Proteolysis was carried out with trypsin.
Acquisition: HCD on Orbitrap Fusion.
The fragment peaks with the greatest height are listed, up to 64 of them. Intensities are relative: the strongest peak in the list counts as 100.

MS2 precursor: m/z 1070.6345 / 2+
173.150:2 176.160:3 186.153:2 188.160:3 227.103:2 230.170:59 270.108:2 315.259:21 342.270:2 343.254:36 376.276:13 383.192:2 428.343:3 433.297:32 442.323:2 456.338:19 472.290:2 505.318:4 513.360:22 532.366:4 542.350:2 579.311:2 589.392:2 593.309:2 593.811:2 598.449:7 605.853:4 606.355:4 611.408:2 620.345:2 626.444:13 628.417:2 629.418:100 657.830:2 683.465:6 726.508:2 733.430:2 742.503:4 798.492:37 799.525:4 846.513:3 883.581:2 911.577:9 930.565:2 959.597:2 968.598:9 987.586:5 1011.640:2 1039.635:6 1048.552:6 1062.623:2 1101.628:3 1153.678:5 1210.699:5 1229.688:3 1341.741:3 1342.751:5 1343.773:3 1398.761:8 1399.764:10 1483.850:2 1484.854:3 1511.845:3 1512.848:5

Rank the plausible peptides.
[TMT6plex]-ILGLGDLGANGMGIPVGK[TMT6plex] 0.99

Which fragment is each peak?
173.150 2 n/a
176.160 3 n/a
186.153 2 n/a
188.160 3 n/a
227.103 2 n/a
230.170 59 tag ion
270.108 2 n/a
315.259 21 a_1
342.270 2 n/a
343.254 36 b_1
376.276 13 y_1
383.192 2 n/a
428.343 3 a_2
433.297 32 y_2
442.323 2 n/a
456.338 19 b_2
472.290 2 n/a
505.318 4 n/a
513.360 22 b_3
532.366 4 y_3
542.350 2 n/a
579.311 2 n/a
589.392 2 n/a
593.309 2 n/a
593.811 2 n/a
598.449 7 a_4
605.853 4 n/a
606.355 4 n/a
611.408 2 y_4-H2O
620.345 2 n/a
626.444 13 b_4
628.417 2 n/a
629.418 100 y_4
657.830 2 n/a
683.465 6 b_5
726.508 2 n/a
733.430 2 n/a
742.503 4 y_5
798.492 37 b_6
799.525 4 y_6
846.513 3 n/a
883.581 2 a_7
911.577 9 b_7
930.565 2 y_7
959.597 2 n/a
968.598 9 b_8
987.586 5 y_8
1011.640 2 a_9
1039.635 6 b_9
1048.552 6 n/a
1062.623 2 n/a
1101.628 3 y_9
1153.678 5 b_10
1210.699 5 b_11
1229.688 3 y_11
1341.741 3 b_12
1342.751 5 b_12 13C
1343.773 3 n/a
1398.761 8 b_13
1399.764 10 b_13 13C
1483.850 2 a_14
1484.854 3 a_14 13C
1511.845 3 b_14
1512.848 5 b_14 13C

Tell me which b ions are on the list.
b1, b2, b3, b4, b5, b6, b7, b8, b9, b10, b11, b12, b13 and b14.

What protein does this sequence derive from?
Malic enzyme (Men, Q9NIW2), residues 359 to 376 (shared; other genes: 8).

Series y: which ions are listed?
y1, y2, y3, y4, y5, y6, y7, y8, y9 and y11.

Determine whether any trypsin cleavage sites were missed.
It has none.